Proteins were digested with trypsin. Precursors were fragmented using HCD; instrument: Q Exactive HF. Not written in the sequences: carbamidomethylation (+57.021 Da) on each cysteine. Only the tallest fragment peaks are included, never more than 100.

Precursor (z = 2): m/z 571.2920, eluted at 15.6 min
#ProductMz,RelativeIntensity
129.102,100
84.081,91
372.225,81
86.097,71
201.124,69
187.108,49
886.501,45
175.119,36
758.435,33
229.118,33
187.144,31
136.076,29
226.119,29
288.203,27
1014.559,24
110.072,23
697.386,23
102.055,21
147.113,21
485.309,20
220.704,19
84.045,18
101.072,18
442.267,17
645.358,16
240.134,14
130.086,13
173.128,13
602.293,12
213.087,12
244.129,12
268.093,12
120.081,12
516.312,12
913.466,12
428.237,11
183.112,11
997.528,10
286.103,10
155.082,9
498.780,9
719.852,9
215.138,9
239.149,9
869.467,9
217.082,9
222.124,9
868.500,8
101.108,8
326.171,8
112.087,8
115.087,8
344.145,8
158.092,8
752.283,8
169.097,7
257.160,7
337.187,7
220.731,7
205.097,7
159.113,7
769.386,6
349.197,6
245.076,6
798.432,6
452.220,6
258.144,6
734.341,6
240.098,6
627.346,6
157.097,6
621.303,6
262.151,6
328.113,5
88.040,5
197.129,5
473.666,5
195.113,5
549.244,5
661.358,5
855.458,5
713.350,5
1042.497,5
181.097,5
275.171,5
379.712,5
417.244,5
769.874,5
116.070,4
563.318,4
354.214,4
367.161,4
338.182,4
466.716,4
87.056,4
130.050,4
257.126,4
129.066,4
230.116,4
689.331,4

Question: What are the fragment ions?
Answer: y1-H2O at 129.102; imm. K-NH3 at 84.081; y3 at 372.225; imm. L/I at 86.097; a2 at 201.124; b2 at 229.118; y6 at 697.386; imm. E at 102.055; y1 at 147.113; y4 at 485.309; imm. E-H2O at 84.045; imm. Q at 101.072; y1-NH3 at 130.086; y8 at 913.466; imm. K at 101.108; int(PDL) at 326.171; b3 at 344.145; y2-H2O at 257.160; y6^2+ at 349.197; y7 at 798.432; y2-NH3 at 258.144; imm. D at 88.040; y9 at 1042.497; y2 at 275.171; y3-H2O at 354.214

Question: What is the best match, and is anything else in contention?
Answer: VEDTPDLPQK, 0.99

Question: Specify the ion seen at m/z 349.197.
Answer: What appears at m/z 349.197 is y6^2+, namely the last 6 residues (PDLPQK), charge 2+.